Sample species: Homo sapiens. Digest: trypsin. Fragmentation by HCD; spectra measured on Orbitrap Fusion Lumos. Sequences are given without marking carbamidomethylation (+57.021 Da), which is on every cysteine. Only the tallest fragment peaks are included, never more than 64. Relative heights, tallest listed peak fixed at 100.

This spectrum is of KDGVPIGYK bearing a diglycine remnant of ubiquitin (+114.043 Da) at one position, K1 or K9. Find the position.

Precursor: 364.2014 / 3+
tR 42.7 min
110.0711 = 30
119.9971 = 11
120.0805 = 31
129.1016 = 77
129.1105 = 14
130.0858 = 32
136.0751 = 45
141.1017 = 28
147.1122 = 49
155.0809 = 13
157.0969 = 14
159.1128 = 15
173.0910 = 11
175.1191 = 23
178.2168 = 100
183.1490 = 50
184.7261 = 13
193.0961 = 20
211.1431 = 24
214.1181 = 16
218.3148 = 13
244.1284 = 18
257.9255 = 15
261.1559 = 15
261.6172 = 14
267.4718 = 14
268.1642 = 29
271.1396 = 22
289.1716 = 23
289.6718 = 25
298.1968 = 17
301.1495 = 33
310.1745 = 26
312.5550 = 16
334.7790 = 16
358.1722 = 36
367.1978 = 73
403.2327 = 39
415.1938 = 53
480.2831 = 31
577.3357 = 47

ion(s): y1 at 147.1122, y3 at 367.1978 and b3 at 415.1938 | fits: K1 | does not fit: K9. K1 is the site: K[+114.0429]DGVPIGYK.

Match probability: 99%
Labelled peaks:
129.1016 y1-H2O
367.1978 y3
415.1938 b3
147.1122 y1
577.3357 y5
136.0751 immonium Y
358.1722 b2
130.0858 y1-NH3
480.2831 y4
268.1642 internal PIG
310.1745 y2
289.1716 y5²⁺